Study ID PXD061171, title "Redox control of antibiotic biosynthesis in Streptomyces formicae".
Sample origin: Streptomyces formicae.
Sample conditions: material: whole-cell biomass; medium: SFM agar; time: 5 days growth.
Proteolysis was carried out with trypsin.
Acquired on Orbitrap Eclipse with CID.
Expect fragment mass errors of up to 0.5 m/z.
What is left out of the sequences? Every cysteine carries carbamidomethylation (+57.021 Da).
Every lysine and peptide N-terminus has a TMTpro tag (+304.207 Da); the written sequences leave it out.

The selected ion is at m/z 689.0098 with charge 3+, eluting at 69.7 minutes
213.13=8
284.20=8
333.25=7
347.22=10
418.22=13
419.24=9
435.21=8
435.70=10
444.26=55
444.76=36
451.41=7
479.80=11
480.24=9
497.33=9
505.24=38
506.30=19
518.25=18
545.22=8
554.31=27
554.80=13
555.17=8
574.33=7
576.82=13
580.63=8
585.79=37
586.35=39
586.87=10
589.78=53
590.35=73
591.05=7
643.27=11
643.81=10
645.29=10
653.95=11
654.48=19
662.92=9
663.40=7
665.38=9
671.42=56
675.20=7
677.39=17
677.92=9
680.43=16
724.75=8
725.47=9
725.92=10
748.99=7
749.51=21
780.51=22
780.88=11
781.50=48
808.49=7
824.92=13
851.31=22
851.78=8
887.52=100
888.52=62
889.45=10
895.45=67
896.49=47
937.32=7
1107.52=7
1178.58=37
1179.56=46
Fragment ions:
347.22	y(3)
418.22	y(4)
505.24	y(5)
887.52	y(9)
444.26	y(9)++
479.80	y(10)++
585.79	y(12)++
643.27	y(13)++
518.25	b(2)
665.38	b(3)
333.25	b(3)++
780.51	b(4)
895.45	b(5)
1107.52	b(7)
554.31	b(7)++
1178.58	b(8)
589.78	b(8)++
724.75	b(11)++
780.88	b(12)++
435.21	y(9)-H2O++
576.82	y(12)-H2O++
888.52	y(9) isotope
896.49	b(5) isotope
Peptide: NVFDDPDAPDGLSATAR (prob. 99%)
Formula: C82[13C]7H138N22[15N]2O32; Calculated mass: 2064.0085 Da; Precursor mass error: -0.4 ppm; Share of listed intensity explained: 50%; Backbone bonds with an ion: 10 of 16; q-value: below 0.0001; Organism: Streptomyces formicae; Neutral mass: 2064.008 Da